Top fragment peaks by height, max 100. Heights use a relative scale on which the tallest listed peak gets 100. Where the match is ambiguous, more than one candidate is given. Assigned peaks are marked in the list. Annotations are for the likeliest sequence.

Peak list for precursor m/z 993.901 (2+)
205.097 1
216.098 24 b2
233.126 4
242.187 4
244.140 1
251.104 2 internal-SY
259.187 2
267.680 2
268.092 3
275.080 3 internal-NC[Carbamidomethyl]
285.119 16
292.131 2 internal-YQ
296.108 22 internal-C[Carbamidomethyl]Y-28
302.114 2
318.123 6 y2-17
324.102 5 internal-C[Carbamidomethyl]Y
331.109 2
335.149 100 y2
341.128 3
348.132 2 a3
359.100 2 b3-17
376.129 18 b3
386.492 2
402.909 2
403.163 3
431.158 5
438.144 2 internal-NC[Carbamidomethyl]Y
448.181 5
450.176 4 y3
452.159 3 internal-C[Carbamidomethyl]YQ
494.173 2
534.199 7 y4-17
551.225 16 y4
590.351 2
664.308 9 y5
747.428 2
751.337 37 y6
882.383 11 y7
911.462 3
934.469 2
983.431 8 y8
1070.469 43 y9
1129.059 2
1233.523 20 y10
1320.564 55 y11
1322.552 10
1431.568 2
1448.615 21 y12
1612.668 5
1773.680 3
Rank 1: TNC[Carbamidomethyl]YQSYSTMSITDC[Carbamidomethyl]R
Match confidence: 99%
Mods: carbamidomethylation on C3 and carbamidomethylation on C15
Explained intensity: 82%
Backbone bonds with an ion: 13 of 15
Protein: Ribonuclease pancreatic (RNASE1, P61823)
Residues: 96-111
Protein's organism: Bos taurus
Neutral mass: 1985.787 Da

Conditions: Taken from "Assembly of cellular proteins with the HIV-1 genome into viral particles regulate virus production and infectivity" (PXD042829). Sample source (organism): Homo sapiens. Conditions of this sample: strain: SupT1; material: virion RNA interactome capture eluate (oligo(dT) capture of purified viral particles). Proteins were digested with trypsin. The peptides were measured on Q Exactive. Peaks come from MaxQuant's processed lists, in which most multiply charged fragments are given as 1+.